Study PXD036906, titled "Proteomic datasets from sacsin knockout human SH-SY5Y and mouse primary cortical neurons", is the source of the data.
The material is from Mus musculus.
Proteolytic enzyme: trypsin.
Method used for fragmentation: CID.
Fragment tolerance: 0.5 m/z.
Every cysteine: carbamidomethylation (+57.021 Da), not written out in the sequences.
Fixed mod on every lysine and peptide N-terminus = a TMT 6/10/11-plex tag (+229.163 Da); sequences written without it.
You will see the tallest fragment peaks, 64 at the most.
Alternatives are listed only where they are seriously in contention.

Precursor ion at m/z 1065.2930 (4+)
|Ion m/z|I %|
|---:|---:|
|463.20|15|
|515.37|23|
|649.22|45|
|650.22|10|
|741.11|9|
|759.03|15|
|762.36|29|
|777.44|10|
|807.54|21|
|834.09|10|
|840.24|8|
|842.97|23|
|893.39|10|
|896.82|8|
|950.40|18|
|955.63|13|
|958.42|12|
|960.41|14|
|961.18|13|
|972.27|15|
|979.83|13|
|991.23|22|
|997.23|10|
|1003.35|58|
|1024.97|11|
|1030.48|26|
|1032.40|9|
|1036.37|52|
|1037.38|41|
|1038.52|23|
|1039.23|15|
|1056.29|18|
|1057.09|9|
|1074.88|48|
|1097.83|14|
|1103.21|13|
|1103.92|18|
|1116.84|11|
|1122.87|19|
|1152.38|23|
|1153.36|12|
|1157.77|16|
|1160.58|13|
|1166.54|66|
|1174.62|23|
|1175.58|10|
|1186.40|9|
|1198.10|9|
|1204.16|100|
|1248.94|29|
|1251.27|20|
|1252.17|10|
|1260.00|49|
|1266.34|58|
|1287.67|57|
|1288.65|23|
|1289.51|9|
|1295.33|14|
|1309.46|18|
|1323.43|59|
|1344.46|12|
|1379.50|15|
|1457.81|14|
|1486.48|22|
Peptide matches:
  LGDAAATENNTGPEAVGPSRPLPEAPHGAVDSGMLWSK - 99%
Molecular formula: C179[13C]8H295N49[15N]2O60S
Explained intensity: 63%
Protein: SH3 and PX domain-containing protein 2B (Sh3pxd2b, A2AAY5)
Protein positions: 449-486
Neutral mass: 4257.143 Da
Fragment ions: y2 463.20 | y3 649.22 | y3 13C 650.22 | y12^2 759.03 | y4 762.36 | y13^2 807.54 | y22^3 840.24 | y14^2 842.97 | y5 893.39 | y24^3 896.82 | y6 950.40 | b8 958.42 | y26^3 972.27 | y27^3 or b19^2 991.23 | b29^3 1003.35 | y28^3 1024.97 | b30^3 1036.37 | b31^3 1074.88 | y8 1152.38 | y8 13C 1153.36 | b34^3 1166.54 | b22^2 1174.62 | b10 1186.40 | b35^3 1204.16 | y22^2 1260.00 | b24^2 or b11 1287.67 | y23^2 1309.46 | b25^2 1323.43 | b12 or y24^2 1344.46 | y11 1379.50 | y26^2 1457.81 | y27^2 1486.48